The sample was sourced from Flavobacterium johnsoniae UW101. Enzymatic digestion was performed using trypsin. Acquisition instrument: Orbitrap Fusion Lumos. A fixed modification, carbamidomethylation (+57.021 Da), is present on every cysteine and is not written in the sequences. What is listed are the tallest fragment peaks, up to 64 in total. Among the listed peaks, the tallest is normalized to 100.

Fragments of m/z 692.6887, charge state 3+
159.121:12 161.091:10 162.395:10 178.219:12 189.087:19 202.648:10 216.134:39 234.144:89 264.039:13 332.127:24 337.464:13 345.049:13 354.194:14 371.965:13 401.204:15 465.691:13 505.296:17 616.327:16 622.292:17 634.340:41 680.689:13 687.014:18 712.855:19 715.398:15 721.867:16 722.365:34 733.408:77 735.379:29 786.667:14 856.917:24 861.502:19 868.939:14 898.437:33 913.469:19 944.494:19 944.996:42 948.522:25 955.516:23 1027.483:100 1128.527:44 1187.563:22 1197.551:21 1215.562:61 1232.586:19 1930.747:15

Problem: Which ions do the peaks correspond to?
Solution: 234.144 (y2 +SK), 505.296 (y5 +GTI), 634.340 (y6 +E), 733.408 (y7 +V), 861.502 (y8 +K), 944.494 (y16++), 189.087 (b2 +ST), 622.292 (b5 +YNR), 735.379 (b6 +L), 898.437 (b7 +Y), 1027.483 (b8 +E), 1128.527 (b9 +T), 1215.562 (b10 +S), 721.867 (b12++ +KV), 216.134 (y2-H2O), 616.327 (y6-H2O), 715.398 (y7-H2O), 1197.551 (b10-H2O), 712.855 (b12-H2O++), 856.917 (b15-NH3++), 161.091 (a2), 1187.563 (a10), 687.014 (prec-NH3+++), 401.204 (int EGTI), 944.996 (y16++ M+1)

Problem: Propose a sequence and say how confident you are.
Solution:
- STYNRLYETSKVEGTISK (prob. 99%)

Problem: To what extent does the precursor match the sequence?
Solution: The calculated m/z comes out at 692.6918, for an error of -4.4 ppm.

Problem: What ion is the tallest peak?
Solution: m/z 1027.483 is labelled b8, which refers to the first 8 residues (STYNRLYE), charge 1+.

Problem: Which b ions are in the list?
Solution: b2, b5, b6, b7, b8, b9, b10 and b12.